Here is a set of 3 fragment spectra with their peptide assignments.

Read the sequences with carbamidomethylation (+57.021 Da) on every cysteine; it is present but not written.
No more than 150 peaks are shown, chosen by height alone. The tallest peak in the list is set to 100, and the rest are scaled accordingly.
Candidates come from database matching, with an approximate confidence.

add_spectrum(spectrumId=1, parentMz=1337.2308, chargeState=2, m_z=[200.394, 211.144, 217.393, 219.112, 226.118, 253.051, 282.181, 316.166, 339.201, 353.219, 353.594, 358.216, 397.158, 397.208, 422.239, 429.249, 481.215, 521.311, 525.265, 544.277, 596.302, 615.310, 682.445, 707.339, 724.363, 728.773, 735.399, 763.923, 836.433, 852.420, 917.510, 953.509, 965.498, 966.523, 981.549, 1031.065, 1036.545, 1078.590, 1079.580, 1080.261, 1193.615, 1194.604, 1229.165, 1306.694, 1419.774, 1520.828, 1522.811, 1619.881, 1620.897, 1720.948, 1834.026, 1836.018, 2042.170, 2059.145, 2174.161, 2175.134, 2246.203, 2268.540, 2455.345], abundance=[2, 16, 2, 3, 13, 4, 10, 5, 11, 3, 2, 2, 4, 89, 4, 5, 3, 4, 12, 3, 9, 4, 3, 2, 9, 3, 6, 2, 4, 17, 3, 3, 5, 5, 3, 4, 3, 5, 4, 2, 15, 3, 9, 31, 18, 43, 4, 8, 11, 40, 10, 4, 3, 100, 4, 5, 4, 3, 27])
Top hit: AFPLADPQLTVTILDLIQQATNYK
Reliability: confident
Other possibilities: none in contention
Cleavages seen: 19 of 23
Protein's organism: Nematostella vectensis
Peak identities: 211.144 internal PL | 219.112 b2 | 226.118 internal PQ | 282.181 internal PLA | 316.166 b3 | 339.201 internal PQL | 397.208 internal PLAD | 429.249 b4 | 525.265 y4 | 596.302 y5 | 615.310 b6 | 707.339 y6-NH3 | 724.363 y6 | 852.420 y7 | 917.510 y16^2 | 953.509 b9 | 965.498 y8 | 981.549 y17^2 | 1036.545 b10-H2O | 1078.590 y9 | 1193.615 y10 | 1306.694 y11 | 1419.774 y12 | 1520.828 y13 | 1619.881 y14 | 1620.897 y14 isotope | 1720.948 y15 | 1834.026 y16 | 2059.145 y18 | 2174.161 y19 | 2455.345 y22

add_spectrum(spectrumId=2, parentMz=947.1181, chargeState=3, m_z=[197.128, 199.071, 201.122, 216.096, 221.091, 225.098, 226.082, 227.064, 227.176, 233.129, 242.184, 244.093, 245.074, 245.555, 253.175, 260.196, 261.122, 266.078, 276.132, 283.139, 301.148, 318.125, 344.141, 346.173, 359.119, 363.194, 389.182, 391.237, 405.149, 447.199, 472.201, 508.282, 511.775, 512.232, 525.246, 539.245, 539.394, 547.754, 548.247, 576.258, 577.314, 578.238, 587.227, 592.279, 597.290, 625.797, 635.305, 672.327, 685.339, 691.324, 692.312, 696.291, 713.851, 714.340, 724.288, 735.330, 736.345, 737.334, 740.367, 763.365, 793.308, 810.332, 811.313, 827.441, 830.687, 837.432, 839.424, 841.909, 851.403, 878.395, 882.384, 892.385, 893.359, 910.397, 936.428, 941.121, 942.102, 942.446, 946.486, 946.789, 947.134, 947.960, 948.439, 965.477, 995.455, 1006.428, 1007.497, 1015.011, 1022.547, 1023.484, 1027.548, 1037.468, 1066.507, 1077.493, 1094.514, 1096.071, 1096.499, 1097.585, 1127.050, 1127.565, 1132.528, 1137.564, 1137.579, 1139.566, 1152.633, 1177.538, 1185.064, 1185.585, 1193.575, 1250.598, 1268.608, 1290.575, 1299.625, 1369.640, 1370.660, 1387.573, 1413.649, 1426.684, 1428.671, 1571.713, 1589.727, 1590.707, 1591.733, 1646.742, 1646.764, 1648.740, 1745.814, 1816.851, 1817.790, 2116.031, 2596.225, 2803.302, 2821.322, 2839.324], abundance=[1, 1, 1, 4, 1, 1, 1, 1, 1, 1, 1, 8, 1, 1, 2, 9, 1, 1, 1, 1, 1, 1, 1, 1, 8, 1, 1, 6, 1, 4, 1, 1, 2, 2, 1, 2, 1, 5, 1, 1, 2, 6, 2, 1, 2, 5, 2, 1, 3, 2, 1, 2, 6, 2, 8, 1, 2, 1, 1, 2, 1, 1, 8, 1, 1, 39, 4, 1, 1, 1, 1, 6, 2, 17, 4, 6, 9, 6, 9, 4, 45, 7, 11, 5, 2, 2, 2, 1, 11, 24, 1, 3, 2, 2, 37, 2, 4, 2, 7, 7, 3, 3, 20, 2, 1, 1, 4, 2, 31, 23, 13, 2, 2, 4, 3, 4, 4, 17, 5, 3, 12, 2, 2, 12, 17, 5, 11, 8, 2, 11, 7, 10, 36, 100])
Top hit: NEDLDHSVLAVGYGTMDGKPYWMIK
Reliability: confident
Other possibilities: none in contention
Cleavages seen: 21 of 24
Protein's organism: Nematostella vectensis
Peak identities: 216.096 a2 | 221.091 internal GY | 225.098 internal HS | 226.082 b2-H2O | 227.064 b2-NH3 | 233.129 internal PY-CO | 242.184 y2-H2O | 244.093 b2 | 245.074 internal ED | 260.196 y2 | 261.122 internal PY | 301.148 internal DGK | 318.125 internal WM | 344.141 internal DLD | 359.119 b3 | 391.237 y3 | 447.199 internal PYW | 472.201 b4 | 511.775 y8^2 | 512.232 b9^2 | 539.245 b10-NH3^2 | 547.754 b10^2 | 577.314 y4 | 578.238 internal PYWM | 587.227 b5 | 597.290 b11^2 | 625.797 b12^2 | 685.339 y11^2 | 691.324 internal PYWMI | 696.291 a6 | 713.851 y12^2 | 724.288 b6 | 740.367 y5 | 793.308 b7-H2O | 811.313 b7 | 837.432 y6 | 882.384 a8 | 892.385 b8-H2O | 893.359 b8-NH3 | 910.397 b8 | 941.121 precursor-H2O^3 | 965.477 y17^2 | 1006.428 b9-NH3 | 1015.011 y18^2 | 1022.547 y8 | 1023.484 b9 | 1066.507 a10 | 1077.493 b10-NH3 | 1094.514 b10 | 1127.050 y20^2 | 1137.579 y9 | 1193.575 b11 | 1250.598 b12 | 1268.608 y10 | 1290.575 b23^2 | 1369.640 y11 | 1413.649 b13 | 1426.684 y12 | 1571.713 b15 | 1589.727 y13 | 1646.764 y14 | 1745.814 y15 | 1816.851 y16 | 1817.790 b17 | 2116.031 y19 | 2596.225 y23 | 2839.324 precursor

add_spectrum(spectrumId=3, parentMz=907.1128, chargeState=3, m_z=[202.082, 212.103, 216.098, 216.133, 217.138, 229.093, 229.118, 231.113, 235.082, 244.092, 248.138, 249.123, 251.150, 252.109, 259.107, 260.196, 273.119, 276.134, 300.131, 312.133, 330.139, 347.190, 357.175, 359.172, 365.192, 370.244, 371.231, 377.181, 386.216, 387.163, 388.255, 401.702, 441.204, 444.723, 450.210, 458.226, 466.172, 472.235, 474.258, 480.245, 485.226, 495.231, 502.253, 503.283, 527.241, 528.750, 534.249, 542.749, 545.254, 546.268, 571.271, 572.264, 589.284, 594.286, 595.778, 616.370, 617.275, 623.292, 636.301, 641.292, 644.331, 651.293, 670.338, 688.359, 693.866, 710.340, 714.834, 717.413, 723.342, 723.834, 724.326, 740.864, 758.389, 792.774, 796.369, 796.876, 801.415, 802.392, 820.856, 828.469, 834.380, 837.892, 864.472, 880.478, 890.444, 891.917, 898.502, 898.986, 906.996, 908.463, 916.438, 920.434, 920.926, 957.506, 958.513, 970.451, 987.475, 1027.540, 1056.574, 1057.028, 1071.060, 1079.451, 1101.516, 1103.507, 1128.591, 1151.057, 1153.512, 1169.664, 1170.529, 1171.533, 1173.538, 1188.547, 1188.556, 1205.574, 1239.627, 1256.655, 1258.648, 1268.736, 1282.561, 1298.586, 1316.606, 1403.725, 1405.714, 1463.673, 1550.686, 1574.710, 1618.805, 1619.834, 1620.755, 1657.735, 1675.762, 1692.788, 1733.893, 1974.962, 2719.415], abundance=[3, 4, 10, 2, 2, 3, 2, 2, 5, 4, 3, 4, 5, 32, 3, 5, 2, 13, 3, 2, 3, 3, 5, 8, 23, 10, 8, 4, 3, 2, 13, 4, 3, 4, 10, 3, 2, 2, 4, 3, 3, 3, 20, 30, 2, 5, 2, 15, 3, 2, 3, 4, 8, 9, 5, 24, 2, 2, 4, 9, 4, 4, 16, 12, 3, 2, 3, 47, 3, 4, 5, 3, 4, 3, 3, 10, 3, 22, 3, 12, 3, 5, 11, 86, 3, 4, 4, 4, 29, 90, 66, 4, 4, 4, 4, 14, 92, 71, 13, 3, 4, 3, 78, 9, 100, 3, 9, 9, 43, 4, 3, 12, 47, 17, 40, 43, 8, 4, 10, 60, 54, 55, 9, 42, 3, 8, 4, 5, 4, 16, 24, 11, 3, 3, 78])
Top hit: NHLHSVNNANSQFQTFYTLDQIK
Reliability: confident
Other possibilities: none in contention
Cleavages seen: 20 of 22
Protein's organism: Nematostella vectensis
Peak identities: 202.082 internal NS | 216.098 internal SQ | 229.093 internal NN | 229.118 internal LD | 231.113 internal TF-H2O | 235.082 b2-NH3 | 244.092 internal DQ | 248.138 internal QF-CO | 249.123 internal TF | 251.150 internal HL | 252.109 b2 | 260.196 y2 | 273.119 internal ANS | 276.134 internal QF | 300.131 internal NNA | 330.139 internal NSQ | 357.175 internal LDQ | 359.172 internal FQT-H2O | 365.192 b3 | 370.244 y3-H2O | 371.231 y3-NH3 | 377.181 internal FQT | 387.163 internal NANS | 388.255 y3 | 401.702 b7^2 | 450.210 b8-NH3^2 | 458.226 internal TLDQ | 474.258 a4 | 485.226 b4-NH3 | 502.253 b4 | 503.283 y4 | 542.749 b10-NH3^2 | 571.271 b5-H2O | 572.264 b5-NH3 | 589.284 b5 | 616.370 y5 | 670.338 b6-H2O | 688.359 b6 | 717.413 y6 | 723.342 b13-H2O^2 | 723.834 b13-NH3^2 | 796.369 b14^2 | 802.392 b7 | 837.892 b15-H2O^2 | 880.478 y7 | 916.438 b8 | 920.434 b16^2 | 970.451 b9-NH3 | 987.475 b9 | 1027.540 y8 | 1057.028 y18-H2O^2 | 1101.516 b10 | 1128.591 y9 | 1170.529 b11-H2O | 1171.533 b11-H2O isotope | 1188.547 b11 | 1239.627 y10-NH3 | 1256.655 y10 | 1298.586 b12-H2O | 1316.606 b12 | 1403.725 y11 | 1463.673 b13 | 1574.710 b14-NH3 | 1618.805 y13 | 1675.762 b15-NH3 | 1692.788 b15

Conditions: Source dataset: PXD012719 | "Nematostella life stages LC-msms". The biological material was derived from Nematostella vectensis. The study compares proteomes, especially toxin abundances, across life stages of the sea anemone Nematostella vectensis. Unfertilized eggs (4 replicates) were re-run separately from other stages to avoid carry-over of abundant adult toxins, and one adult female sample was re-run for comparability with the earlier dataset. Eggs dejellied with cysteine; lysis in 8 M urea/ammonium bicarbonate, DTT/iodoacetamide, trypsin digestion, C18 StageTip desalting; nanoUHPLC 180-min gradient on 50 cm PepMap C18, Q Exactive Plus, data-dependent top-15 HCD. Proteolysis was carried out with trypsin. Multiply charged fragments may be listed at their singly charged m/z, since the data were charge-deconvoluted.